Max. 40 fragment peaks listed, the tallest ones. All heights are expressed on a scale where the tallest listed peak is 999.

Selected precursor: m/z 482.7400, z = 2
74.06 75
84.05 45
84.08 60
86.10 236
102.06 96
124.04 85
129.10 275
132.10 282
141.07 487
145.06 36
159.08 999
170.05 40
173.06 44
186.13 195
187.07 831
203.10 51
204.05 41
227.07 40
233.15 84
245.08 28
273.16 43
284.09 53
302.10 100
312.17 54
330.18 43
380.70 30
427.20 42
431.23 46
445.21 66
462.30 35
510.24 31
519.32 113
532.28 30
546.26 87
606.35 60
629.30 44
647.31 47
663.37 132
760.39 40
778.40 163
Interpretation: GEDGSGKTTL
Estimated probability: 99%
Modified residues: none; Elemental formula: C38H65N11O18; Error: +15.1 ppm; Explained intensity: 74%; Cleavages seen: 7 of 9; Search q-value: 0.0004; Protein match: Cytoplasmic dynein 1 light intermediate chain 2 (DYNC1LI2, O43237); Residues: 61-70; Organism: Homo sapiens; Order not shown by the fragments: G1-E2, K7-T8
Peak annotations:
74.06 75 imm T
84.05 45 imm E-H2O
84.08 60 imm K-NH3
86.10 236 imm L/I
102.06 96 imm E
124.04 85 ?
129.10 275 ?
132.10 282 y(1)
141.07 487 ?
145.06 36 internal GS
159.08 999 a(2)
170.05 40 ?
173.06 44 internal DG
186.13 195 internal GK
187.07 831 b(2)
203.10 51 internal TT
204.05 41 ?
227.07 40 internal ED-H2O
233.15 84 y(2)
245.08 28 internal ED
273.16 43 internal SGK
284.09 53 b(3)-H2O
302.10 100 b(3)
312.17 54 ?
330.18 43 internal GSGK
380.70 30 y(8)-H2O 2+
427.20 42 ?
431.23 46 ?
445.21 66 ?
462.30 35 y(4)
510.24 31 ?
519.32 113 y(5)
532.28 30 ?
546.26 87 ?
606.35 60 y(6)
629.30 44 ?
647.31 47 ?
663.37 132 y(7)
760.39 40 y(8)-H2O
778.40 163 y(8)

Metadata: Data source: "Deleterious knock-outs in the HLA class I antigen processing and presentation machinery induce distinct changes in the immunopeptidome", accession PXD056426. organism=Homo sapiens. Conditions of this sample: strain: HAP1; material: cultured cells; extract: HLA class I immunopeptides (W6/32 immunoprecipitation). Digestion: none; peptides measured without protease treatment. Recorded with HCD fragmentation (instrument: Q Exactive HF).